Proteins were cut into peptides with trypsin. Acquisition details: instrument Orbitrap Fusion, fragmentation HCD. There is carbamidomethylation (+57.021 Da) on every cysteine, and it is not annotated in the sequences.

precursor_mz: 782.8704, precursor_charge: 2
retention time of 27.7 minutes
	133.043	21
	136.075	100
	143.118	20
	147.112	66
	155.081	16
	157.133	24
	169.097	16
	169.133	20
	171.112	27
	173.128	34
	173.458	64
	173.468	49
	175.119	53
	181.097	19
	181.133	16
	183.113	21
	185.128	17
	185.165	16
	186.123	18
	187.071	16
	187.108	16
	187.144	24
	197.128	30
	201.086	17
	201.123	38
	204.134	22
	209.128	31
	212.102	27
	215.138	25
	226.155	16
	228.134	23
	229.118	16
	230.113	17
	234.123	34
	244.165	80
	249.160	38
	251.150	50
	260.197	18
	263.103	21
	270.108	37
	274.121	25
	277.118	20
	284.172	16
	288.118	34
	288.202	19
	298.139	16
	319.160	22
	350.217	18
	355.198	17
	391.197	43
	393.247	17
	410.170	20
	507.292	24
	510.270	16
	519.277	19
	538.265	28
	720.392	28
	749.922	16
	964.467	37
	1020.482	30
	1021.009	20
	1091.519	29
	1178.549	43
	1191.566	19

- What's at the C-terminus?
  Lysine, symbol K.

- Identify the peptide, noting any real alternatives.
  ADTVSAGEDSITVDGK
Est. probability: 99%

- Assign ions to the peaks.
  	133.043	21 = n/a
	136.075	100 = n/a
	143.118	20 = n/a
	147.112	66 = y(1)
	155.081	16 = n/a
	157.133	24 = n/a
	169.097	16 = n/a
	169.133	20 = n/a
	171.112	27 = n/a
	173.128	34 = n/a
	173.458	64 = n/a
	173.468	49 = n/a
	175.119	53 = n/a
	181.097	19 = n/a
	181.133	16 = n/a
	183.113	21 = n/a
	185.128	17 = n/a
	185.165	16 = n/a
	186.123	18 = y(2)-H2O
	187.071	16 = b(2)
	187.108	16 = y(2)-NH3
	187.144	24 = n/a
	197.128	30 = n/a
	201.086	17 = n/a
	201.123	38 = n/a
	204.134	22 = y(2)
	209.128	31 = n/a
	212.102	27 = n/a
	215.138	25 = n/a
	226.155	16 = n/a
	228.134	23 = n/a
	229.118	16 = n/a
	230.113	17 = n/a
	234.123	34 = n/a
	244.165	80 = n/a
	249.160	38 = n/a
	251.150	50 = n/a
	260.197	18 = n/a
	263.103	21 = n/a
	270.108	37 = b(3)-H2O
	274.121	25 = n/a
	277.118	20 = n/a
	284.172	16 = n/a
	288.118	34 = b(3)
	288.202	19 = n/a
	298.139	16 = n/a
	319.160	22 = y(3)
	350.217	18 = n/a
	355.198	17 = n/a
	391.197	43 = n/a
	393.247	17 = n/a
	410.170	20 = n/a
	507.292	24 = n/a
	510.270	16 = n/a
	519.277	19 = y(5)
	538.265	28 = n/a
	720.392	28 = n/a
	749.922	16 = n/a
	964.467	37 = n/a
	1020.482	30 = y(10)
	1021.009	20 = n/a
	1091.519	29 = y(11)
	1178.549	43 = y(12)
	1191.566	19 = n/a

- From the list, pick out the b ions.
  b2 and b3.

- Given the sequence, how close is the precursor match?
  Computed m/z 782.8705, giving -0.1 ppm error.

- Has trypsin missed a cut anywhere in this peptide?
  Missed sites: 0.